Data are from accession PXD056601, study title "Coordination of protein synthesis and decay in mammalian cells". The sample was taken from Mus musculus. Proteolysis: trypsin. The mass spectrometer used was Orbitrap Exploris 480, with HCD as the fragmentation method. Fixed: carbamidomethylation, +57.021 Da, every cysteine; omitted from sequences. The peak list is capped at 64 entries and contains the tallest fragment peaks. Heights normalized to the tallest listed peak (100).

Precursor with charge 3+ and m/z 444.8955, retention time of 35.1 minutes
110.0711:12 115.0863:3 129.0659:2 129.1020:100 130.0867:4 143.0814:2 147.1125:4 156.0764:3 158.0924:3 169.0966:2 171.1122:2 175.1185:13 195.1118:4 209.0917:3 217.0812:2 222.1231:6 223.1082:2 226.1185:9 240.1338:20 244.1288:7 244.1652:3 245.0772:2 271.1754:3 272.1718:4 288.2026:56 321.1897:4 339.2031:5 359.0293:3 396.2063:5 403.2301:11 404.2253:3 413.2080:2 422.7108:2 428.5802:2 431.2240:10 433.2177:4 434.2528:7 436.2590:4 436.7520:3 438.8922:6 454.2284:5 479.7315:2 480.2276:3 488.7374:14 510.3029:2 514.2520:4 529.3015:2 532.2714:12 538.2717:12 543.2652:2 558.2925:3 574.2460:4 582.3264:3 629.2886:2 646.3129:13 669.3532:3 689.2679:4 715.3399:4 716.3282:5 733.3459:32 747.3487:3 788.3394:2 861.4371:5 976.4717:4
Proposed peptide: EKVDKSNEDLR (firm, 99%)
Modified residues: none
Elemental formula: C54H93N17O22
Backbone bonds with an ion: 9 of 10
Organism: Mus musculus
Precursor neutral mass: 1331.665 Da
Peak annotations:
110.0711 12 ?
115.0863 3 ?
129.0659 2 ?
129.1020 100 ?
130.0867 4 ?
143.0814 2 ?
147.1125 4 ?
156.0764 3 ?
158.0924 3 y1-17
169.0966 2 ?
171.1122 2 ?
175.1185 13 y1
195.1118 4 ?
209.0917 3 ?
217.0812 2 int ED-28
222.1231 6 ?
223.1082 2 ?
226.1185 9 ?
240.1338 20 b2-18
244.1288 7 int DK
244.1652 3 ?
245.0772 2 int ED
271.1754 3 y2-17
272.1718 4 ?
288.2026 56 y2
321.1897 4 ?
339.2031 5 b3-18
359.0293 3 ?
396.2063 5 ?
403.2301 11 y3
404.2253 3 ?
413.2080 2 ?
422.7108 2 y7-17^2+
428.5802 2 ?
431.2240 10 y7^2+
433.2177 4 ?
434.2528 7 ?
436.2590 4 ?
436.7520 3 ?
438.8922 6 parent-18^3+
454.2284 5 b4-18
479.7315 2 y8-18^2+
480.2276 3 y8-17^2+
488.7374 14 y8^2+
510.3029 2 ?
514.2520 4 ?
529.3015 2 ?
532.2714 12 y4
538.2717 12 y9^2+
543.2652 2 ?
558.2925 3 ?
574.2460 4 ?
582.3264 3 b5-18
629.2886 2 y5-17
646.3129 13 y5
669.3532 3 b6-18
689.2679 4 ?
715.3399 4 y6-18
716.3282 5 ?
733.3459 32 y6
747.3487 3 ?
788.3394 2 ?
861.4371 5 y7
976.4717 4 y8